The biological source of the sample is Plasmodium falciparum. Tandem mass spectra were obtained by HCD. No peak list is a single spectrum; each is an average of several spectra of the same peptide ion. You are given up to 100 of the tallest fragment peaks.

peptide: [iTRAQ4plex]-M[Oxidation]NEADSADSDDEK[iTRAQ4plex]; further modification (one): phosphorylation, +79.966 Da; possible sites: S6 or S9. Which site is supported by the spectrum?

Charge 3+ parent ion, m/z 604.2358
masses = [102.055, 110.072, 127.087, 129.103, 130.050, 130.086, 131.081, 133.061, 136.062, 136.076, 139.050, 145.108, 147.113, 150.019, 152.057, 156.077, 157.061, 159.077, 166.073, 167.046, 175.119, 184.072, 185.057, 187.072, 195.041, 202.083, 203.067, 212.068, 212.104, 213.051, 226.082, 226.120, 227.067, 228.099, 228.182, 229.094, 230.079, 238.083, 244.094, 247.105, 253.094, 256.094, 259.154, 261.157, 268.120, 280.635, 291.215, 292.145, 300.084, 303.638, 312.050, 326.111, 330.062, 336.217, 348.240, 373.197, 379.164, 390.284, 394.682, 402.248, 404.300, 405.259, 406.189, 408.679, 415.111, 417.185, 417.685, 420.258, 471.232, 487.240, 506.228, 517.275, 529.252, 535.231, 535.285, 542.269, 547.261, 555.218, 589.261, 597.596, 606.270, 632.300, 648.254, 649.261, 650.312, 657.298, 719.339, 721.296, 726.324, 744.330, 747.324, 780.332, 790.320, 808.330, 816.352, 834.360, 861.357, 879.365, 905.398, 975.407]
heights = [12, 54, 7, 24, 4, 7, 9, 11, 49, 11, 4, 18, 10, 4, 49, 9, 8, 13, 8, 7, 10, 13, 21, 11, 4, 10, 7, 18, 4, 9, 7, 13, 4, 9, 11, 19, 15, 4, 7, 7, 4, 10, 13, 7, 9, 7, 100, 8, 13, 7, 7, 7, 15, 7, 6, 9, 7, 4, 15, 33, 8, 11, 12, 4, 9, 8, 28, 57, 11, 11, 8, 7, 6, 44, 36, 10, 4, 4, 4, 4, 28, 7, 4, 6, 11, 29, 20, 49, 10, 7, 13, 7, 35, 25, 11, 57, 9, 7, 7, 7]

The site is S9, that is, [iTRAQ4plex]-M[Oxidation]NEADSADS[Phospho]DDEK[iTRAQ4plex]. A fit to b6 at 808.330 and b7 at 879.365 is obtained with S9 and not with S6.

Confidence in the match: high
Ion assignments: [(102.055, "Imm-E"), (131.081, "int SA-CO"), (145.108, "whole tag"), (159.077, "int SA"), (185.057, "int DS-H2O"), (187.072, "int AD"), (203.067, "int DS"), (226.082, "int NE-H2O"), (244.094, "int NE"), (291.215, "y1"), (292.145, "b1"), (402.248, "y2-H2O"), (406.189, "b2"), (417.685, "y6-H3PO4 2+"), (420.258, "y2"), (471.232, "b3-CH4SO"), (517.275, "y3-H2O"), (535.231, "b3"), (535.285, "y3"), (542.269, "b4-CH4SO"), (606.270, "b4"), (632.300, "y4-H2O"), (650.312, "y4"), (657.298, "b5-CH4SO"), (719.339, "y5-H3PO4"), (721.296, "b5"), (744.330, "b6-CH4SO"), (780.332, "a6"), (790.320, "b6-H2O"), (808.330, "b6"), (834.360, "y6-H3PO4"), (861.357, "b7-H2O"), (879.365, "b7"), (905.398, "y7-H3PO4")]